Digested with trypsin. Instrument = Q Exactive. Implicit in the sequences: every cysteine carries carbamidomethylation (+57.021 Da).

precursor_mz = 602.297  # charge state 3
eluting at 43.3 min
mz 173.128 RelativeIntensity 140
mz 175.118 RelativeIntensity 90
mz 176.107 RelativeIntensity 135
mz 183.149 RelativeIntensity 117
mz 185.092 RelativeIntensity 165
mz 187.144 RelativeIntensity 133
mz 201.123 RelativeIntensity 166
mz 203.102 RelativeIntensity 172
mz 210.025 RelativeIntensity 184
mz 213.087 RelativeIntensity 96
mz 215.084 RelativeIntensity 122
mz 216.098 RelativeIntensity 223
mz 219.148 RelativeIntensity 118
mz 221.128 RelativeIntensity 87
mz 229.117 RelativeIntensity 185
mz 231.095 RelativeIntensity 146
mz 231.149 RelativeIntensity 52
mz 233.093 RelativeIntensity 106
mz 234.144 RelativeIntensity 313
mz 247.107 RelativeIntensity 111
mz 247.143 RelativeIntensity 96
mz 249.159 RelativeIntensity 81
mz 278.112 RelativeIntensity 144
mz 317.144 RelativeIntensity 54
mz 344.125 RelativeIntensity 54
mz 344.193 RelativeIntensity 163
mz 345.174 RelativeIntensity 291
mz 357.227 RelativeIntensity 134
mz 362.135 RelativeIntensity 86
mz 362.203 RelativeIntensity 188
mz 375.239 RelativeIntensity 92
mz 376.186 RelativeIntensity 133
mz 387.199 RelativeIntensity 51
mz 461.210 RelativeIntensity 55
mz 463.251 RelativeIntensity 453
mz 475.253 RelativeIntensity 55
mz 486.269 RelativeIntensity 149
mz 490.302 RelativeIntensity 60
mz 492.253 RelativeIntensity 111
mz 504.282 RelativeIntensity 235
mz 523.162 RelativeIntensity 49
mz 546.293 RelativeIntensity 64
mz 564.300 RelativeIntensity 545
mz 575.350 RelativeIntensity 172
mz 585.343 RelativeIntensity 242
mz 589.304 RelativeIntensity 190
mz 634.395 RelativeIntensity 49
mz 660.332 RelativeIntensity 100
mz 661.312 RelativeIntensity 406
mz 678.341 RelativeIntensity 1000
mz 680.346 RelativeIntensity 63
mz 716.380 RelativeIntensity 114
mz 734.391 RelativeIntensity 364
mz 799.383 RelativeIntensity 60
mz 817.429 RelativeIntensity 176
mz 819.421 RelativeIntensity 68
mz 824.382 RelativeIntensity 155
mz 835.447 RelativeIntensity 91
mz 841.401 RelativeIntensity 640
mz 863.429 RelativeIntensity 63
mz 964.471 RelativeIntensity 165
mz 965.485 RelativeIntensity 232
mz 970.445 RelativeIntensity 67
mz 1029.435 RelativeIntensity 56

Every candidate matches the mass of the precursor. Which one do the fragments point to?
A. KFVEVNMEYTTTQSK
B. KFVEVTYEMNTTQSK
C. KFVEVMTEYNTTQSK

Option C.

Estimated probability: 99%
Peak identities: 185.092 is int. TT-H2O, 201.123 is int. VE-CO, 203.102 is int. TT, 213.087 is int. TE-H2O, 215.084 is int. MT-H2O, 216.098 is int. NT, 219.148 is int. FV-CO, 229.117 is int. VE, 231.095 is int. TE, 233.093 is int. MT, 234.144 is y2, 247.143 is int. FV, 278.112 is int. YN, 317.144 is int. NTT, 344.125 is int. MTE-H2O, 344.193 is y3-H2O, 345.174 is y3-NH3, 357.227 is b3-H2O, 362.135 is int. MTE, 362.203 is y3, 375.239 is b3, 376.186 is int. FVE, 463.251 is y4, 475.253 is int. FVEV, 486.269 is b4-H2O, 504.282 is b4, 546.293 is y5-H2O, 564.300 is y5, 585.343 is b5-H2O, 660.332 is y6-H2O, 661.312 is y6-NH3, 678.341 is y6, 716.380 is b6-H2O, 734.391 is b6, 817.429 is b7-H2O, 824.382 is y7-NH3, 835.447 is b7, 841.401 is y7, 964.471 is b8, 970.445 is y8